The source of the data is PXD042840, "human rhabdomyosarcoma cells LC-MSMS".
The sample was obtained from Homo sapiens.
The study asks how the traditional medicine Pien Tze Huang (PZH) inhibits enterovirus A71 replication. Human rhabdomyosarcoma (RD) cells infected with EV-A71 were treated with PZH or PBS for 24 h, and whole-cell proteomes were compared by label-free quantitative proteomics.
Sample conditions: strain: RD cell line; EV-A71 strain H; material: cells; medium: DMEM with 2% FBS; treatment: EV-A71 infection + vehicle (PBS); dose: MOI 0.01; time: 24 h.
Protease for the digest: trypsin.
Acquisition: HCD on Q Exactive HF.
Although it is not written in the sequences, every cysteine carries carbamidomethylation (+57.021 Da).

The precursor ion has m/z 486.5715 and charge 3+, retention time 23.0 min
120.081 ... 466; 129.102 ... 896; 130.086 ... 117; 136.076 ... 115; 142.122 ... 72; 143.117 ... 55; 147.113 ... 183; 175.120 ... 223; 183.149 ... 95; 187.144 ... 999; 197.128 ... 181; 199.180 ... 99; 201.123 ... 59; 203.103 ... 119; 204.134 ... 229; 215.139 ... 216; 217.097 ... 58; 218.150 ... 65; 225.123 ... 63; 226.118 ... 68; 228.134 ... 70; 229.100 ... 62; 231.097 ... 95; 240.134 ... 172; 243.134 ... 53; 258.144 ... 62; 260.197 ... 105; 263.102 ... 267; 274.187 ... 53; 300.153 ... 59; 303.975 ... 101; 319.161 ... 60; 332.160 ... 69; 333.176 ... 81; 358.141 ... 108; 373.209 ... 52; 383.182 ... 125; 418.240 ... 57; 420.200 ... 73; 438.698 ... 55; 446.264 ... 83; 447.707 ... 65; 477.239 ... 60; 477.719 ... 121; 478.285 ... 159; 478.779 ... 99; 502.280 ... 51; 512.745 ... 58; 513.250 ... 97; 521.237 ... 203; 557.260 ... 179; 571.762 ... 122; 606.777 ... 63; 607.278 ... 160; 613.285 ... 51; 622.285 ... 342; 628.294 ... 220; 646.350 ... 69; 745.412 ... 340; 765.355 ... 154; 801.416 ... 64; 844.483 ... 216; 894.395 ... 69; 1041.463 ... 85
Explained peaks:
- imm(F), 120.08
- y1, 175.12
- a2, 187.14
- b2-H2O, 197.13
- TT internal, 203.10
- b2, 215.14
- y6(2+), 383.18
- y3, 420.20
- y7-H2O(2+), 438.70
- y7(2+), 447.71
- y8(2+), 521.24
- y4, 557.26
- y9(2+), 571.76
- y10-H2O(2+), 613.29
- y10(2+), 622.29
- y5, 628.29
- y6, 765.36
- y7, 894.40
- y8, 1041.46
Putative peptide: TITTFEHAHNMR (high)
Formula: C62H96N20O19S
Bonds covered: 9 of 11
Protein: Elongation factor 2 (EEF2, P13639)
Location: 484-495
Cleavage: one end was not made by the enzyme